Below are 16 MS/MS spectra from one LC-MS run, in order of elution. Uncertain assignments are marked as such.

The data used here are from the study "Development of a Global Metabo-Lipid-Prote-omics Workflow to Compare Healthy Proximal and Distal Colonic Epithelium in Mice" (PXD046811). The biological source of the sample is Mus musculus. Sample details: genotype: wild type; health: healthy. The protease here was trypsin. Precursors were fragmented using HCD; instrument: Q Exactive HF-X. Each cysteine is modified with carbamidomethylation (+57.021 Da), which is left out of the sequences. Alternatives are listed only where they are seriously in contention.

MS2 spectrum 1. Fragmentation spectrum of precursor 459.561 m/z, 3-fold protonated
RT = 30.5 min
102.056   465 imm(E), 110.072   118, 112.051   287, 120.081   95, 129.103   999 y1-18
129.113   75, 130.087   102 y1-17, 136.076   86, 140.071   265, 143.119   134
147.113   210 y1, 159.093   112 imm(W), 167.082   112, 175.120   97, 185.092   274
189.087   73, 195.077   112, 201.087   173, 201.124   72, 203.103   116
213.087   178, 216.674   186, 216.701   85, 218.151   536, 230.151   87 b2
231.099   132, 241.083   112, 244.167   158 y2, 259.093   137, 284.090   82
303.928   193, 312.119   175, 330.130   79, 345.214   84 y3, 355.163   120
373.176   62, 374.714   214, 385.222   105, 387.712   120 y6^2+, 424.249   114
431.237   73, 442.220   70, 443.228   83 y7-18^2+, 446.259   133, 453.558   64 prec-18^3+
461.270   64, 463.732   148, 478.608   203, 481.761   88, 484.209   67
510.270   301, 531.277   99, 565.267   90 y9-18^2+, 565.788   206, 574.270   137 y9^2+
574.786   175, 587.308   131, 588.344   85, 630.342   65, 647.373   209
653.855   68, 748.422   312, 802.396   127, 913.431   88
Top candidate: TKEDEWKDTPK (strong, 90%)

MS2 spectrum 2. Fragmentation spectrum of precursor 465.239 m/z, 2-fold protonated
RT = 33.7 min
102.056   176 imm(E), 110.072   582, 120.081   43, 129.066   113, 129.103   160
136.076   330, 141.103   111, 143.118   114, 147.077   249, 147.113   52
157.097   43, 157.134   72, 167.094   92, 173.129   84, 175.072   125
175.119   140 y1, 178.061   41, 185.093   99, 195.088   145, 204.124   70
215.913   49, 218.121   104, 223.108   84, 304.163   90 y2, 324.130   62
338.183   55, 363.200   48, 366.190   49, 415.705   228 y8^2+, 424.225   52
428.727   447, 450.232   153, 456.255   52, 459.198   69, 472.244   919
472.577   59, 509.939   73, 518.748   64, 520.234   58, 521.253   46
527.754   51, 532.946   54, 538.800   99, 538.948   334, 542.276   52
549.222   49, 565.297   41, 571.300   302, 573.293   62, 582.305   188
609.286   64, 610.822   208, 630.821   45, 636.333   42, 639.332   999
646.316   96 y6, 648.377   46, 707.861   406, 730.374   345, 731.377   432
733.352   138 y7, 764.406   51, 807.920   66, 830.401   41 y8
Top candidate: VPSAGDVER (strong, 90%)

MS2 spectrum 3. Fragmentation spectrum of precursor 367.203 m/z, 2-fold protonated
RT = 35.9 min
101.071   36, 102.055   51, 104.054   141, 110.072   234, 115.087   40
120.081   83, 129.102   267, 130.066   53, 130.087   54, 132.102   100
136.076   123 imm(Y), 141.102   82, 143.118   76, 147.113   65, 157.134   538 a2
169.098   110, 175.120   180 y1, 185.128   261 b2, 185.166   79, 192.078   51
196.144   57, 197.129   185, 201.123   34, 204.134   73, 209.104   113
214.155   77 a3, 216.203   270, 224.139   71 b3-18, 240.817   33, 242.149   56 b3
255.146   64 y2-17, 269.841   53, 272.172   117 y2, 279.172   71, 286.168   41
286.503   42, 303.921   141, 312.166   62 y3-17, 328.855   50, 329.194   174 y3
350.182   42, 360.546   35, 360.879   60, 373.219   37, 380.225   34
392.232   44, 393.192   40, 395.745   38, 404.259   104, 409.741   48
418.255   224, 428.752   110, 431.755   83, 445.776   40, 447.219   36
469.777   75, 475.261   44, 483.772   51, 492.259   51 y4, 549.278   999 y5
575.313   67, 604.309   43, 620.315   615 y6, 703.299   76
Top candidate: LAGYGPR (very strong, 99%)

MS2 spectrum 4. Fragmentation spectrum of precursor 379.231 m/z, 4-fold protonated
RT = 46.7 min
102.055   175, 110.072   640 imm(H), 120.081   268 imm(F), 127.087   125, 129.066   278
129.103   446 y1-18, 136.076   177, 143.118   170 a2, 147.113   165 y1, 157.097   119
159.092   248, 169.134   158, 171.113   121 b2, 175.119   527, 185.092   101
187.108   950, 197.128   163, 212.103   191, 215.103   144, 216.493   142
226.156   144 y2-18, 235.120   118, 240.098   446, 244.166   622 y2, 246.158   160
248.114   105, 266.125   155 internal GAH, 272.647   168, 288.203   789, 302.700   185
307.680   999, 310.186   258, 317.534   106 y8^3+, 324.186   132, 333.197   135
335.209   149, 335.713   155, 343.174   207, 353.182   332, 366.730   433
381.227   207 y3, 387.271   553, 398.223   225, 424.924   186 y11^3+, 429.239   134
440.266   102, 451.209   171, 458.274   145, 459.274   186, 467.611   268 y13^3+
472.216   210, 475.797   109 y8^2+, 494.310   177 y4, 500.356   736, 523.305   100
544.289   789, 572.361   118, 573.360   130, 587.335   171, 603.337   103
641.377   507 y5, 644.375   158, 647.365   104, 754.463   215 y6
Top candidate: IGAHGKPVIFLHPK (very strong, 99%)

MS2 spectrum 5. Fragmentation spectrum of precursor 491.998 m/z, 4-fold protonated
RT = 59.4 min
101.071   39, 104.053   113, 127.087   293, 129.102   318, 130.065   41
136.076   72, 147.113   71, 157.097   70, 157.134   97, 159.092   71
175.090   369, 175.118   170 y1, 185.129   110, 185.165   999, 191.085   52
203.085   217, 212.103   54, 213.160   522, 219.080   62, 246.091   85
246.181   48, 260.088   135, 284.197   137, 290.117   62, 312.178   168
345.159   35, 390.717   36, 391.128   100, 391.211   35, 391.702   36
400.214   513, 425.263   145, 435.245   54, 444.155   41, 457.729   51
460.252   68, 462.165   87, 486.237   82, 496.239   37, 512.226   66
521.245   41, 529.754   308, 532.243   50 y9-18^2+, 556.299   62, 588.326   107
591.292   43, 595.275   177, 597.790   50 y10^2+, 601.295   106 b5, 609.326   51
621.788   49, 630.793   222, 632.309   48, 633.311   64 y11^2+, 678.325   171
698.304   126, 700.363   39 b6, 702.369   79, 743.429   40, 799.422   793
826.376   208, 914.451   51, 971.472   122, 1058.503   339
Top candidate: RDTVEVALEDKGDNTFR (strong, 90%)
Likely also present: VLAMSGDPNYLHR, charge 3, m/z 491.58; its peaks: b2 213.16, b3 284.20, y2 312.18, y3 425.26, y4 588.33, y5 702.37, y6 799.42, y7 914.45, y8 971.47, y9 1058.50

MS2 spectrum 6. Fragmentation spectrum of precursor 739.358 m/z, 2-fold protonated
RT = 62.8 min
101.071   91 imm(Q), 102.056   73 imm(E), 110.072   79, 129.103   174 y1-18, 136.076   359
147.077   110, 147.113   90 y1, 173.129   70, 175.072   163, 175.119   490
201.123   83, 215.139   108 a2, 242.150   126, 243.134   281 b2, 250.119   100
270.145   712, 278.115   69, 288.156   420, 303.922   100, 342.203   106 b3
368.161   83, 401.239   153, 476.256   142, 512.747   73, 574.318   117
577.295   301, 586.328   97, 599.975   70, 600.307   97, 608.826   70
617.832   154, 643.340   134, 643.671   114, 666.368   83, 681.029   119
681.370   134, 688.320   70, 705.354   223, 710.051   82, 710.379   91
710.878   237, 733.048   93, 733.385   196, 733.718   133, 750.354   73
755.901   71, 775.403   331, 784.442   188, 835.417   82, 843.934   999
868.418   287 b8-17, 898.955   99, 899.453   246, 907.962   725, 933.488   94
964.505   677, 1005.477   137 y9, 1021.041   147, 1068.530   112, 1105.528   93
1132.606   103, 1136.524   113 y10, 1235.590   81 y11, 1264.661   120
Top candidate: LEVMGNQLQACSK (strong, 90%)
Likely also present: SSILQHERPVSIYQSSIDR, charge 3, m/z 739.05; its peaks: b2 175.07, y1 175.12, b3 288.16, b4 401.24, y5 577.30, y6 705.35, y9 1068.53, y11 1264.66

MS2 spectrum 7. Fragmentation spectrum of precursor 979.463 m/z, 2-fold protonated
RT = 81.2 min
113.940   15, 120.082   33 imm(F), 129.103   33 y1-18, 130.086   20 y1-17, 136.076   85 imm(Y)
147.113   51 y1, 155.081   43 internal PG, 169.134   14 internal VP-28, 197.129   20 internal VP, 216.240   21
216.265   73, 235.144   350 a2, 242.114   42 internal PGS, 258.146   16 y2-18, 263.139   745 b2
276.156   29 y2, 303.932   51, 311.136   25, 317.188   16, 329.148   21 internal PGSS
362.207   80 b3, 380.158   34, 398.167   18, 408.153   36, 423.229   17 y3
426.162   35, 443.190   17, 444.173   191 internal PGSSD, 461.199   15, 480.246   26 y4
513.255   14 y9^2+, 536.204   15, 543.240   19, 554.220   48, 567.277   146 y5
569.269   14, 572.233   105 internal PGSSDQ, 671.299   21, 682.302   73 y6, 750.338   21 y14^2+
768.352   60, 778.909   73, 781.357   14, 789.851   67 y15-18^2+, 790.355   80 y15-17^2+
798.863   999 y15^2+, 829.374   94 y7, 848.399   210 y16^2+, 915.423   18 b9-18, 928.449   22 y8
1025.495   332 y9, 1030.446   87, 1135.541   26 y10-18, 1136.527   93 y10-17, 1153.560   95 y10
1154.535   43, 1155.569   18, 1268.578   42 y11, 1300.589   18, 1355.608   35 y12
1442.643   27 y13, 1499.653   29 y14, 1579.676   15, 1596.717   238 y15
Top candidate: YVVPGSSDQPVFDSGFEK (very strong, 99%)

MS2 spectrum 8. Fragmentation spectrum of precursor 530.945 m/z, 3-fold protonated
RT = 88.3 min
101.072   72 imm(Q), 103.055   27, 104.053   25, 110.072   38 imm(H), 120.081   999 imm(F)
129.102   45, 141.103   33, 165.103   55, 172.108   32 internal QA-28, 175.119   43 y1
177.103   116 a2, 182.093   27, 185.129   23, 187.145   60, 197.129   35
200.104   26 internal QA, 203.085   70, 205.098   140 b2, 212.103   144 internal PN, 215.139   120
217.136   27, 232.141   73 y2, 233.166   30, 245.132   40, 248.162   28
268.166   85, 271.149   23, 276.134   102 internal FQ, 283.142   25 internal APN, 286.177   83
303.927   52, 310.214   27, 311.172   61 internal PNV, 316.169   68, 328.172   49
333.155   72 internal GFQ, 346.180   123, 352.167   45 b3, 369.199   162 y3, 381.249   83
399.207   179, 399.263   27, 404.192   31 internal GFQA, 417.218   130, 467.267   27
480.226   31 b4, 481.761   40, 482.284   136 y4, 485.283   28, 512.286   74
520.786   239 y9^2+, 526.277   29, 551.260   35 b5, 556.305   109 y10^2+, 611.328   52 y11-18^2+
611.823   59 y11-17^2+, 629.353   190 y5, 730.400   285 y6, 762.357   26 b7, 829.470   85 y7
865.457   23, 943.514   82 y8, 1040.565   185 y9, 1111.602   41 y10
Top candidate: FGFQAPNVTFLHGR (very strong, 99%)

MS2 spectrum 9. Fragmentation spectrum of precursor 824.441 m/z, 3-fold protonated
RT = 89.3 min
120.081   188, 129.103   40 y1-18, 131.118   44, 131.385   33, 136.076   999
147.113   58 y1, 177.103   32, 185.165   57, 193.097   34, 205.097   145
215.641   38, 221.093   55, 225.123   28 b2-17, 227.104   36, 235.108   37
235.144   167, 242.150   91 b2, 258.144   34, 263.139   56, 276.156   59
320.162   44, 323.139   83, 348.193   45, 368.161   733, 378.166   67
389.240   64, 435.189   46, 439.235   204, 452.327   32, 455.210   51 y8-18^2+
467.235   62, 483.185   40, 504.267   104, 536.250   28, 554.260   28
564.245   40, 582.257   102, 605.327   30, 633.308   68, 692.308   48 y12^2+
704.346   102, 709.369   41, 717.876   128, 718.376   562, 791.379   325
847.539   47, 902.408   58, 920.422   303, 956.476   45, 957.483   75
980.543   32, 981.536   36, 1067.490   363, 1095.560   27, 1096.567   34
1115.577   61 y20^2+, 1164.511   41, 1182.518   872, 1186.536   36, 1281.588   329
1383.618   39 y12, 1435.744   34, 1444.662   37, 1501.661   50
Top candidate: IQPLKLPQGLPTEETMSSTCLK (weak, 50%)

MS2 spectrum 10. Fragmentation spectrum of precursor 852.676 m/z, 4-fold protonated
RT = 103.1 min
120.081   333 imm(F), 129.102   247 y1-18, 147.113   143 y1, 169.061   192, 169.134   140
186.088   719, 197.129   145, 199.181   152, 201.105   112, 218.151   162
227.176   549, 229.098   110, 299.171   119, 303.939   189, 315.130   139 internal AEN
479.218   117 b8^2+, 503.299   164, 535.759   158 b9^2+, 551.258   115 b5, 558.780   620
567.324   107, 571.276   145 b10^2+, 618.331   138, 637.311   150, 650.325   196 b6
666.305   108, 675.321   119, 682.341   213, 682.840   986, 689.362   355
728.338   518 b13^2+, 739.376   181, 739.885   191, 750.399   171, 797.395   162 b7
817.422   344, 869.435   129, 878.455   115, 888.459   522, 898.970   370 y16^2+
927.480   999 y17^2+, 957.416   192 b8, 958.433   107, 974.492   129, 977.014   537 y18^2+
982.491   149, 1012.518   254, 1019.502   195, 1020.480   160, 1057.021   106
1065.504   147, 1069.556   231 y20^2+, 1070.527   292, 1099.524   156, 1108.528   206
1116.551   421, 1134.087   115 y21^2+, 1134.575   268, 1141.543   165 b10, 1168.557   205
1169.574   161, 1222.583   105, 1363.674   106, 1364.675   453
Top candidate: DNLHAVFCLAENAVGPNATRPDDIHLLYSGK (strong, 90%)

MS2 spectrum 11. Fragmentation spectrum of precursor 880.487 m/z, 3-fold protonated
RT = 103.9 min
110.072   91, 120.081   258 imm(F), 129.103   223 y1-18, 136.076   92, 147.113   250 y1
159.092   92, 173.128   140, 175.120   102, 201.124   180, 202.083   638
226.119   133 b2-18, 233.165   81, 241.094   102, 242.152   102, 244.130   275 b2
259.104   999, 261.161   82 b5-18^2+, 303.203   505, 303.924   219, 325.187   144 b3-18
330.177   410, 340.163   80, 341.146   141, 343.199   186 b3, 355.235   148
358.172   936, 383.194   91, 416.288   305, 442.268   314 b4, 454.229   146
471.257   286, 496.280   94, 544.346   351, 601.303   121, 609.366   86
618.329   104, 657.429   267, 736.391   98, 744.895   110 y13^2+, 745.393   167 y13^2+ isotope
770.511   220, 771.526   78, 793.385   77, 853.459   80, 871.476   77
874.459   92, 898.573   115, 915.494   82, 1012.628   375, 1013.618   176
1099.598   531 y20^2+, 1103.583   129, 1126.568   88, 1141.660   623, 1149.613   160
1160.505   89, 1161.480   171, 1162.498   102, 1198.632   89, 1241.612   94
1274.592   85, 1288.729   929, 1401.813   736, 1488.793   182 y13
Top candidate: DKVVPVADIITPNQFEAELLSGRK (strong, 90%)

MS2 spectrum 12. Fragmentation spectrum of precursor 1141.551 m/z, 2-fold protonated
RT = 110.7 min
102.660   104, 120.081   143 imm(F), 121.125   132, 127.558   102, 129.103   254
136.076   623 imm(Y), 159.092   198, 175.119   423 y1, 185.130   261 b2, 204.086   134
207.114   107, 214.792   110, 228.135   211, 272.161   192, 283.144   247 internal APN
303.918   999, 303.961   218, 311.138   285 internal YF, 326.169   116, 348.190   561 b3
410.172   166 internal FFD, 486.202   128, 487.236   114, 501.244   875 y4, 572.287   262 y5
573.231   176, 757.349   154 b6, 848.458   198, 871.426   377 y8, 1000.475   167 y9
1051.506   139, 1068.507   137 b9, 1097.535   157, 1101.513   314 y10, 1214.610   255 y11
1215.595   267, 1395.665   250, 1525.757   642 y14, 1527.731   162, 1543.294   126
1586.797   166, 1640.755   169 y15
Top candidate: LAYFFDPDVLTEGELAPNDR (very strong, 99%)

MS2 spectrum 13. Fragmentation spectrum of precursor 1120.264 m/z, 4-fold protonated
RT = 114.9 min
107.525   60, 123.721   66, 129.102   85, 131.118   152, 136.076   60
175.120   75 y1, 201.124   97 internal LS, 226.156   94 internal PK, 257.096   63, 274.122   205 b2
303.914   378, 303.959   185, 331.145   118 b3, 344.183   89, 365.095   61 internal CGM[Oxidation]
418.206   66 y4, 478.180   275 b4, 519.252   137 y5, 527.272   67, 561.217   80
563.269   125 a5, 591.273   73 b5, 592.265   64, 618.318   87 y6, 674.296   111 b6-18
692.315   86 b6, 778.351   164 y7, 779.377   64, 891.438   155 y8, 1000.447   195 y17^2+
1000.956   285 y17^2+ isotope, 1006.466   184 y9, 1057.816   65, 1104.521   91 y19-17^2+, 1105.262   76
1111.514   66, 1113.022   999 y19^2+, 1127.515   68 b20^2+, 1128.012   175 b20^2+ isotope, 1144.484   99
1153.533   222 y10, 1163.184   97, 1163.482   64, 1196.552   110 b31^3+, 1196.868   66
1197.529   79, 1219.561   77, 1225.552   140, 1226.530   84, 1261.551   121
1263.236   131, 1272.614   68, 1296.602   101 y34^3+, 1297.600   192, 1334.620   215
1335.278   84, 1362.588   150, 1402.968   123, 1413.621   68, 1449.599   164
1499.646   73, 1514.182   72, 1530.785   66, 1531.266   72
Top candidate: LCGM[Oxidation]LTLSTGPFSACHEFLDPKPFLDDCVFDLCVTGGER (strong, 90%)

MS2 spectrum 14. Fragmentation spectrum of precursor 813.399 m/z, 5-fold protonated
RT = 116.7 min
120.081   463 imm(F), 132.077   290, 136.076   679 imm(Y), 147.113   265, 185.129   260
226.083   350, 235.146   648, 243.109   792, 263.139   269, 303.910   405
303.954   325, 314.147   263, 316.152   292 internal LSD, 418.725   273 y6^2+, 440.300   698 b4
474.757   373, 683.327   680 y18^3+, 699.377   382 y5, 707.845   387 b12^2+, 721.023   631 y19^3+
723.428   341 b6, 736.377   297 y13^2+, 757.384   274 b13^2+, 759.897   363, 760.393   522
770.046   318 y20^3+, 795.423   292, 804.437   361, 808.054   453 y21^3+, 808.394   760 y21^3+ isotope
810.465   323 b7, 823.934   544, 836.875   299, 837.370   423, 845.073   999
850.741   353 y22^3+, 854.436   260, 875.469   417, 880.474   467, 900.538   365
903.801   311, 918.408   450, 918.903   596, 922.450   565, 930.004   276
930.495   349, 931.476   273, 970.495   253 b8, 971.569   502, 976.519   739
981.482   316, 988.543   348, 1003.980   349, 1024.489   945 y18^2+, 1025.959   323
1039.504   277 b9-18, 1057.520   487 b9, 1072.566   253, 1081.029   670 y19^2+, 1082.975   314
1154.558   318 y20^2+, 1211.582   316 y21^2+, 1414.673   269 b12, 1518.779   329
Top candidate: LRGLPWSCSIEDVQNFLSDCTIHDGVAGVHFIYTR (strong, 90%)

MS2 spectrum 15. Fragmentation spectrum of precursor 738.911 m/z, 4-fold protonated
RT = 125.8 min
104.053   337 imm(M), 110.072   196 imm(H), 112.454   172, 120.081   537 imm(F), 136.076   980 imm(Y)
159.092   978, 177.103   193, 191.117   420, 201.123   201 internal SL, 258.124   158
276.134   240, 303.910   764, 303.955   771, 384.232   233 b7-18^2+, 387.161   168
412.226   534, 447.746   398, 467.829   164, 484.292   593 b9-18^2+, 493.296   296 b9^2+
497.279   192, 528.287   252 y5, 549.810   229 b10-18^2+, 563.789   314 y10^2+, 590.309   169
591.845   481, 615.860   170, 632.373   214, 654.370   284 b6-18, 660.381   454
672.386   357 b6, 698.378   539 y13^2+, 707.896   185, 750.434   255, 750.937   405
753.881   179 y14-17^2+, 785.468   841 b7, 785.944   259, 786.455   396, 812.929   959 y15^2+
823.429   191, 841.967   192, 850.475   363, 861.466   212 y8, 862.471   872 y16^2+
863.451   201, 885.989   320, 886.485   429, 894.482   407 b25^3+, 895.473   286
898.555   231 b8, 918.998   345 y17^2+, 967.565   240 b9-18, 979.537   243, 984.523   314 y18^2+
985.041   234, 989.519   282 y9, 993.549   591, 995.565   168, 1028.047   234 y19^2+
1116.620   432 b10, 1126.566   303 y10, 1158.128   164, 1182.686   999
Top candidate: RALPFSLISMLVTQGLVHQGYLAANPR (very strong, 99%)

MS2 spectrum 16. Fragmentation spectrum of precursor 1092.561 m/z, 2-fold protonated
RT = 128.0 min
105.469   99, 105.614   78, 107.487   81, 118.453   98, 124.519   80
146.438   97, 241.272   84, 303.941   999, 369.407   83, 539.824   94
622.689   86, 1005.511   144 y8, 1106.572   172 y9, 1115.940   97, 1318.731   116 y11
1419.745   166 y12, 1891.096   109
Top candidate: WSGATYVTLVTPFLLNMDR (weak, 60%)